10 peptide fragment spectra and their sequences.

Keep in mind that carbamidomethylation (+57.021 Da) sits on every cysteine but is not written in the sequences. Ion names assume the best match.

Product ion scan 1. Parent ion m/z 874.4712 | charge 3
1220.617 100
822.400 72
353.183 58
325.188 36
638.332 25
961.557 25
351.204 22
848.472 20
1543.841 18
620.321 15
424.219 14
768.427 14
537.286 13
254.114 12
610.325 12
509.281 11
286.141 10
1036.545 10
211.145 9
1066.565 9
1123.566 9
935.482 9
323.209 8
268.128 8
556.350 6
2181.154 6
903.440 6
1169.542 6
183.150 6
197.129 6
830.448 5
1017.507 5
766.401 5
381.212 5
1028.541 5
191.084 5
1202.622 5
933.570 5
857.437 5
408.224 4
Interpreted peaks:
- y3, 351.204
- y4, 408.224
- y5, 509.281
- y6, 610.325
- y8, 822.400
- y9, 935.482
- y10, 1036.545
- y11, 1123.566
- y12, 1220.617
- y15, 1543.841
- y21, 2181.154
- y12-H2O, 1202.622
- b3-NH3, 254.114
- b4-NH3, 353.183
- b5-NH3, 424.219
- internal PL-CO, 183.150
- internal PV, 197.129
- internal PL, 211.145
- internal PST-H2O, 268.128
- internal PST, 286.141
- internal GVAP, 325.188
- internal PGPVW, 537.286
- internal PGPVWT, 638.332
Plausible peptides:
1. VNGVAPGPVWTPLIPSTLPDTTGFGK, 90%
Monoisotopic mass: 2620.3901 Da | Precursor error: +0.6 ppm | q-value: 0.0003 | Residues the ladder does not order: V1-A5, P6-T11, P12-I14, P19-D20, F24-K26

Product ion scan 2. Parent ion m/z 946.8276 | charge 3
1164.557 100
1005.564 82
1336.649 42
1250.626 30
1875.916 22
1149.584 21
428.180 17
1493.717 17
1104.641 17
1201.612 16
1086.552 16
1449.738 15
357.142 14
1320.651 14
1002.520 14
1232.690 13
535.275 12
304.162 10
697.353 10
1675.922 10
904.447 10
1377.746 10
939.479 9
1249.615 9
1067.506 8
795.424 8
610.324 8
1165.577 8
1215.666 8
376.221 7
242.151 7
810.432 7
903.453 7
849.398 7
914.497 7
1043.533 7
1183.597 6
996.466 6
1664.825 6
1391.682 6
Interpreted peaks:
- y5, 535.275
- y7, 795.424
- y9, 1005.564
- y10, 1104.641
- y11, 1232.690
- b10, 914.497
- b11, 1043.533
- b13, 1201.612
- b15, 1493.717
- y11-NH3, 1215.666
- y14-H2O^2, 810.432
- b13-H2O, 1183.597
Plausible peptides:
1. STGGTKPATLETGYEIQVPLFITTGEK, 90%
Monoisotopic mass: 2837.4699 Da | Precursor error: -3.1 ppm | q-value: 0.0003 | Residues the ladder does not order: S1-L10, T12-G13, Y14-E15, P19-L20, F21-I22, T23-K27

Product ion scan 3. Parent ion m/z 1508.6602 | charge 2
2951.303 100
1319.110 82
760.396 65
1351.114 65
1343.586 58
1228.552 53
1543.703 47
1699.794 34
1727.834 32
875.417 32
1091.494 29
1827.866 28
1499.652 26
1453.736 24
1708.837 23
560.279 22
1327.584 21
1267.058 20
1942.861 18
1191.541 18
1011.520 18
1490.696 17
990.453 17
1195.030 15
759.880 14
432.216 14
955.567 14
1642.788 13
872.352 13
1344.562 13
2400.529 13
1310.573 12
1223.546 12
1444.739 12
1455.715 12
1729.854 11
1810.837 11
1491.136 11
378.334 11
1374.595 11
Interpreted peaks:
- y4, 432.216
- y5, 560.279
- y7, 760.396
- y8, 875.417
- y9, 990.453
- y10, 1091.494
- y11, 1228.552
- y12, 1343.586
- y14, 1543.703
- y15, 1642.788
- y16, 1699.794
- y17, 1827.866
- y18, 1942.861
- y22^2, 1195.030
- y23^2, 1223.546
- y24^2, 1267.058
- y26^2, 1351.114
- b9, 872.352
- y17-NH3, 1810.837
- y23-CH4SO^2, 1191.541
- y26-CH4SO^2, 1319.110
- prec-H2O^2, 1499.652
Plausible peptides:
1. AEDPASGPM[+15.9949]TTDQGVTVDHTDDSLQAGER, 99%
Monoisotopic mass: 3015.3000 Da | Precursor error: +1.9 ppm | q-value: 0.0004 | Residues the ladder does not order: A1-D3, P4-A5, P8-M9, T16-V17, S23-L24, A26-R29

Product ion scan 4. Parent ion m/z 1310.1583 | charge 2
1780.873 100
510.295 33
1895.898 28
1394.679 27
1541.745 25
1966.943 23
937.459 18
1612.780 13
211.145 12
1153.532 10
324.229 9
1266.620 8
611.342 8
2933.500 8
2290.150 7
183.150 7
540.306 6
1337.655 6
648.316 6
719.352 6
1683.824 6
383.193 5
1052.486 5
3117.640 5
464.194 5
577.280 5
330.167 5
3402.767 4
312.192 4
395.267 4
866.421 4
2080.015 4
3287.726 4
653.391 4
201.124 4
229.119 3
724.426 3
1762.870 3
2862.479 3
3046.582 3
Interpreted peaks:
- y3, 464.194
- y4, 577.280
- y5, 648.316
- y6, 719.352
- y7, 866.421
- y8, 937.459
- y9, 1052.486
- y10, 1153.532
- y11, 1266.620
- y12, 1337.655
- y13, 1394.679
- y14, 1541.745
- y15, 1612.780
- y16, 1683.824
- y17, 1780.873
- y18, 1895.898
- y19, 1966.943
- y20, 2080.015
- y22, 2290.150
- b2, 229.119
- b3, 330.167
- b5, 540.306
- b6, 653.391
- b7, 724.426
- y17-H2O, 1762.870
- a2, 201.124
- internal PL-CO, 183.150
- internal PL, 211.145
- internal ITP, 312.192
- internal PLL, 324.229
- internal PLLA, 395.267
- internal PLLAD, 510.295
Plausible peptides:
1. DITPLLADPAAFGALTDAFAALCER, 99%
Monoisotopic mass: 2618.3050 Da | Precursor error: -1.1 ppm | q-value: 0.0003 | Residues the ladder does not order: D1-I2, P4-L5, C23-R25

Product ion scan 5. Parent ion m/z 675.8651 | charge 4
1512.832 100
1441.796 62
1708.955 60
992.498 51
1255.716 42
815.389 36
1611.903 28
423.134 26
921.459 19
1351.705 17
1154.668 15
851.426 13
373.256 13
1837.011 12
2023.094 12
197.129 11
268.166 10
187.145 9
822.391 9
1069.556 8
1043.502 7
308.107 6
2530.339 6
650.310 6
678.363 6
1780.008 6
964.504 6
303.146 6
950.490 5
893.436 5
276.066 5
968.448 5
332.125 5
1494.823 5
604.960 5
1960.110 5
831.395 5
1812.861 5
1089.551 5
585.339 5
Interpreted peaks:
- y3, 373.256
- y5, 585.339
- y10, 1154.668
- y11, 1255.716
- y12, 1441.796
- y13, 1512.832
- y14, 1611.903
- y15, 1708.955
- y16, 1780.008
- y17, 1837.011
- y18, 2023.094
- y19^2, 1069.556
- y23, 2530.339
- b7, 678.363
- b9, 921.459
- b10, 992.498
- b11, 1089.551
- y13-H2O, 1494.823
- a10, 964.504
- internal PV, 197.129
- internal APV, 268.166
Plausible peptides:
1. AVVVGHDWGAPVAWTTAQLRPDVVR, 99%
Monoisotopic mass: 2699.4296 Da | Precursor error: +0.6 ppm | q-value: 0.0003 | Residues the ladder does not order: A1-V2, V3-H6, T16-R20, P21-D22, V23-R25

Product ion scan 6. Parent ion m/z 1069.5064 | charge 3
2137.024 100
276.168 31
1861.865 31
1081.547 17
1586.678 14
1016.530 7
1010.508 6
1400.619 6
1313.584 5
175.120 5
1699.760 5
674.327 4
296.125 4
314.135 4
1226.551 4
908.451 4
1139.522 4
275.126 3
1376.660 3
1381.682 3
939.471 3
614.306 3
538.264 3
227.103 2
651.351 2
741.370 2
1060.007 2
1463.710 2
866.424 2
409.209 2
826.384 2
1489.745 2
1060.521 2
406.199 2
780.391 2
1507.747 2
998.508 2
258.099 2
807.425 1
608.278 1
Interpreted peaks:
- y1, 175.120
- y4, 538.264
- y5, 651.351
- y6, 780.391
- y8, 908.451
- y10, 1139.522
- y11, 1226.551
- y12, 1313.584
- y13, 1400.619
- y15, 1586.678
- y16, 1699.760
- b2, 275.126
- b5, 614.306
- b7, 826.384
- b8, 939.471
- b9, 1010.508
- b10, 1081.547
- b14, 1507.747
- b13-H2O, 1376.660
- b14-H2O, 1489.745
- internal PES-H2O, 296.125
- internal PES, 314.135
Plausible peptides:
1. HHPELPDLAAPESLIGESSSACGAELSFER, 99%
Monoisotopic mass: 3205.4986 Da | Precursor error: -0.4 ppm | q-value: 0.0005 | Residues the ladder does not order: P3-L5, P6-D7, P11-L14, G16-E17, A21-C22, G23-A24, S27-E29

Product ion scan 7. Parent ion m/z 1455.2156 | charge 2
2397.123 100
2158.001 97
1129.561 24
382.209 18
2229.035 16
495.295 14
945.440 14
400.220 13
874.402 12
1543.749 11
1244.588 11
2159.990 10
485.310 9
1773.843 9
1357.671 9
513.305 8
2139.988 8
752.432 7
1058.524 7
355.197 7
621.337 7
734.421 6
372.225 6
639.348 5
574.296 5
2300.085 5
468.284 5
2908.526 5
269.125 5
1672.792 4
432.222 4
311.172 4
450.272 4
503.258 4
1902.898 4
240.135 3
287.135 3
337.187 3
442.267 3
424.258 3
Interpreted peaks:
- y4, 432.222
- y5, 503.258
- y6, 574.296
- y9, 874.402
- y10, 945.440
- y11, 1058.524
- y12, 1129.561
- y13, 1244.588
- y14, 1357.671
- y15, 1543.749
- y16, 1672.792
- y17, 1773.843
- y18, 1902.898
- y21, 2158.001
- y22, 2229.035
- y23, 2300.085
- y24, 2397.123
- b4, 287.135
- b5, 400.220
- b6, 513.305
- b9, 752.432
- y21-H2O, 2139.988
- b4-H2O, 269.125
- b5-H2O, 382.209
- b6-H2O, 495.295
- b9-H2O, 734.421
- a5, 372.225
- a6, 485.310
- internal PAA, 240.135
- internal PAAP, 337.187
Plausible peptides:
1. AGGTLLPAAPGTETEWLDALAGNEAAGAER, 99%
Monoisotopic mass: 2908.4203 Da | Precursor error: -1.2 ppm | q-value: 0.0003 | Residues the ladder does not order: A1-T4, P10-T12, G22-E24, G27-R30

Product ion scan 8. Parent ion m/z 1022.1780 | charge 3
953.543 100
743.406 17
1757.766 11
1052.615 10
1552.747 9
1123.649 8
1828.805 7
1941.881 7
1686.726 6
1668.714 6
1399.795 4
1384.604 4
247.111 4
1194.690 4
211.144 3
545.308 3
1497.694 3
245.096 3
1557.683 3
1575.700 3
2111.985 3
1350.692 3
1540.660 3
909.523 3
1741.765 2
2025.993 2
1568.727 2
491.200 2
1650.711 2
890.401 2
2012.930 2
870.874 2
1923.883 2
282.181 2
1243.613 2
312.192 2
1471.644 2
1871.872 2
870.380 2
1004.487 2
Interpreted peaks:
- y5, 545.308
- y7, 743.406
- y9, 953.543
- y10, 1052.615
- y11, 1123.649
- y12, 1194.690
- b3, 282.181
- b15, 1568.727
- b19, 1941.881
- b20, 2012.930
- b21, 2111.985
- b19-H2O, 1923.883
- internal PI, 211.144
- internal PIT, 312.192
Plausible peptides:
1. LAPITEAAAHTDFDDSSQAAVPLPTPATTR, 90%
Monoisotopic mass: 3063.5149 Da | Precursor error: -0.9 ppm | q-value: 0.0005 | Residues the ladder does not order: L1-P3, I4-D15, S16-Q18, P22-L23, P24-T25, P26-R30

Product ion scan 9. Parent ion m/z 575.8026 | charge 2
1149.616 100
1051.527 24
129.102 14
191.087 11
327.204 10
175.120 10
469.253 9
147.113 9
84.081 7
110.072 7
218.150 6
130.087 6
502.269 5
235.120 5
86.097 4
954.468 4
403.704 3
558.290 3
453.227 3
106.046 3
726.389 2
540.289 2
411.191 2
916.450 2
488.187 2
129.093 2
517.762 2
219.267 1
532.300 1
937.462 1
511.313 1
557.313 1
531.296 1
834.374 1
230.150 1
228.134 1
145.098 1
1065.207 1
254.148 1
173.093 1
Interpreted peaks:
- y1, 147.113
- y2, 218.150
- y5, 532.300
- y7, 726.389
- y10, 954.468
- y11, 1051.527
- b3, 254.148
- y1-H2O, 129.102
- y1-NH3, 130.087
- y10-NH3, 937.462
- y11-NH3^2, 517.762
- Imm-K-NH3, 84.081
- Imm-L/I, 86.097
- Imm-H, 110.072
Plausible peptides:
1. VPGGNHGSNIAK, 99%
Monoisotopic mass: 1149.5891 Da | Precursor error: +1.4 ppm | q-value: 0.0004 | Residues the ladder does not order: G4-N5, H6-G7, S8-I10

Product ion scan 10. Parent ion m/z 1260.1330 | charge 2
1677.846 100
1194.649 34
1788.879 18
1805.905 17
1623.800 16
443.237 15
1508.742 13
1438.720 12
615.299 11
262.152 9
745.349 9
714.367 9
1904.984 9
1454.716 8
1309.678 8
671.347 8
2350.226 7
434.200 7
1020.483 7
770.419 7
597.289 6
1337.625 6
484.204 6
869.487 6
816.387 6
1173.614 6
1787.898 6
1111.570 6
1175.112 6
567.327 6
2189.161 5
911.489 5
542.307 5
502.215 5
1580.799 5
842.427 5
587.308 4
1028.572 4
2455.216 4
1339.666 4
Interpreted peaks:
- y5, 443.237
- y6, 542.307
- y7, 671.347
- y8, 770.419
- y9, 869.487
- y12, 1194.649
- y13, 1309.678
- y14, 1438.720
- y16, 1580.799
- y17, 1677.846
- y18, 1805.905
- y19, 1904.984
- b5, 502.215
- b6, 615.299
- b7, 714.367
- b8, 842.427
- y18-H2O, 1787.898
- y18-NH3, 1788.879
- b5-H2O, 484.204
- b6-H2O, 597.289
- a6, 587.308
Plausible peptides:
1. DLSEGLVQPAAEDPEVVVEVGPGGR, 99%
Monoisotopic mass: 2518.2551 Da | Precursor error: -1.5 ppm | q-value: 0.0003 | Residues the ladder does not order: D1-G5, P14-V16, G21-R25

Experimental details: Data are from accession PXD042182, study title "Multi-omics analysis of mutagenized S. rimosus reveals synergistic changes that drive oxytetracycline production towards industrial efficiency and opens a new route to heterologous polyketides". The sample analysed here came from Streptomyces rimosus subsp. rimosus. Multi-omics comparison of wild-type Streptomyces rimosus with a classical-mutagenesis oxytetracycline hyperproducer, and a derivative in which the oxytetracycline cluster was deleted, grown in mannitol minimal medium. Label-free proteomes were taken during the oxytetracycline production phase (24 h) in biological triplicates. The runs here are MaxQuant peak-list partitions that each contain spectra from all samples. Proteins were subjected to digestion with trypsin. Instrument | Q Exactive HF. These are deconvoluted peaks, so an ion of higher charge, the precursor included, can appear at its 1+ m/z.